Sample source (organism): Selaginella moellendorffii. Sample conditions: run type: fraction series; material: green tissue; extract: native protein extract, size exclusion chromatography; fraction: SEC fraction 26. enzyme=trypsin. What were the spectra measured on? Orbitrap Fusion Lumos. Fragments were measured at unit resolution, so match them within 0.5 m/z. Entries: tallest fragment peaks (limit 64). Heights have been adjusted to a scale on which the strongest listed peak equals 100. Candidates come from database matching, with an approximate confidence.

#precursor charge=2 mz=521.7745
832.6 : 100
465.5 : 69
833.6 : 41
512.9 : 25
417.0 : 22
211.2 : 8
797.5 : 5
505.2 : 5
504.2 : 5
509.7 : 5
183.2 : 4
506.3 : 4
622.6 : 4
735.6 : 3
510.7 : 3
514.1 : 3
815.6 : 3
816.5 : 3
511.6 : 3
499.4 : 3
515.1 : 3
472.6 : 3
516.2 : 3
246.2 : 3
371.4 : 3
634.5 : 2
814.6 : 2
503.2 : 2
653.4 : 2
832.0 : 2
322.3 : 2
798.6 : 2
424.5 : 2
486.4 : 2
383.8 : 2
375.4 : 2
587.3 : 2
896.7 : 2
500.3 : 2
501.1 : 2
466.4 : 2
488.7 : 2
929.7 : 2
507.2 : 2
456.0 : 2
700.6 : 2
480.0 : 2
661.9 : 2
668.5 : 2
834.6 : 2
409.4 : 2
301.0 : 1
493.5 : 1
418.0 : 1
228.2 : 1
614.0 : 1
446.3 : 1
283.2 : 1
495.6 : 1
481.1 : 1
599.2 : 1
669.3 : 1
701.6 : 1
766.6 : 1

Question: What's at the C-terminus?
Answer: K, that is, lysine.

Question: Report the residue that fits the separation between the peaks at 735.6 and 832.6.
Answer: The gap is 97.0, which matches proline (P), residue mass 97.1.

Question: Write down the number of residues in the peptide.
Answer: It contains 10 residues.

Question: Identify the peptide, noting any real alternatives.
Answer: LPPTGSDEVK
Certainty: 99%

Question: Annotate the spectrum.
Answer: 183.2 -> a2, 211.2 -> b2, 246.2 -> y2, 417.0 -> y8^2+, 465.5 -> y9^2+, 512.9 -> precursor-H2O^2+, 634.5 -> y6, 735.6 -> y7, 797.5 -> b8, 798.6 -> b8 iso1, 814.6 -> y8-H2O, 815.6 -> y8-NH3, 832.6 -> y8, 833.6 -> y8 iso1

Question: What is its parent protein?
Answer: Enoyl reductase (ER) domain-containing protein (SELMODRAFT_272108, D8T383), residues 27 to 36; it is shared, with other genes numbering 1.